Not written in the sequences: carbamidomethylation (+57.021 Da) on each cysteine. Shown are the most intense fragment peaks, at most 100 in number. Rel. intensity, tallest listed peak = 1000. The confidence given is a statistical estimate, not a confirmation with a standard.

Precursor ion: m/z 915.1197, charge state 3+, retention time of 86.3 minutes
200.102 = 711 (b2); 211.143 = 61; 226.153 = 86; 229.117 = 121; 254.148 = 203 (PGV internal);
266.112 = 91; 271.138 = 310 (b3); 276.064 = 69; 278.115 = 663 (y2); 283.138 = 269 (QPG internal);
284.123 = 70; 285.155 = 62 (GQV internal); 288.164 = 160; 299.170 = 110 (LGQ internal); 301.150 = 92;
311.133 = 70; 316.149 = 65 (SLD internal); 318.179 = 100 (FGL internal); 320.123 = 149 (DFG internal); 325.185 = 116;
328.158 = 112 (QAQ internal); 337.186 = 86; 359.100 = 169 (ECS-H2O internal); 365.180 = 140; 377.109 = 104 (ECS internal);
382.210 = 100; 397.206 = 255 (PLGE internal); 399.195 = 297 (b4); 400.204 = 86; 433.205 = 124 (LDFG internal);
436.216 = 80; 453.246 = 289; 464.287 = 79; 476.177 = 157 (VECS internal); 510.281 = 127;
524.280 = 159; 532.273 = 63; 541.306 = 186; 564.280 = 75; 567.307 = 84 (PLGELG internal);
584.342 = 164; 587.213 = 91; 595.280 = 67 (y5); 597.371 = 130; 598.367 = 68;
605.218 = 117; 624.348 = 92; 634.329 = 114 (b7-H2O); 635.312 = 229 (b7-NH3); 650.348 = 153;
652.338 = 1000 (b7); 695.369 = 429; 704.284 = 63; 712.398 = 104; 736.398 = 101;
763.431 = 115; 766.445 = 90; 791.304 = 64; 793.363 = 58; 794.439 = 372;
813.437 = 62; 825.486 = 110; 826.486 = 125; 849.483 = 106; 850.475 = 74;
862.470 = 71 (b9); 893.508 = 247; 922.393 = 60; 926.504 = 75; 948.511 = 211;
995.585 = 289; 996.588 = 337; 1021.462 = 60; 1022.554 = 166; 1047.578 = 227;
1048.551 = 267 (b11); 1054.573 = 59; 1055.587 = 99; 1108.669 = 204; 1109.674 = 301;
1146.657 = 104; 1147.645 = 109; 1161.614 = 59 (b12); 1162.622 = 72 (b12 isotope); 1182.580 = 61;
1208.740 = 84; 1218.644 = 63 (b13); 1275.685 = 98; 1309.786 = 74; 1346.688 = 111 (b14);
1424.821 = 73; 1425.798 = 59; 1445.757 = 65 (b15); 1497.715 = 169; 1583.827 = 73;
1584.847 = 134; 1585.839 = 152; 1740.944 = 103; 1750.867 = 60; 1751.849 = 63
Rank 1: AQAQPGVPLGELGQVVECSLDFGLVC, highly likely
Mods: only the fixed ones
Calculated mass: 2742.3357 Da
Precursor error: +0.6 ppm
Backbone bonds with an ion: 12 of 25
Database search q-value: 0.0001

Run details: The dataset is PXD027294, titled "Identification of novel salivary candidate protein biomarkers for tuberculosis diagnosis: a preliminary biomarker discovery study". The sample analysed here came from Homo sapiens. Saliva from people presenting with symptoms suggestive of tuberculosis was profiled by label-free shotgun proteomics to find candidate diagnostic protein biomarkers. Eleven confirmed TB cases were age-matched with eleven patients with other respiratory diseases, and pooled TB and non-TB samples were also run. The sample was digested using trypsin. The measurements used Q Exactive as the mass spectrometer and HCD for fragmentation.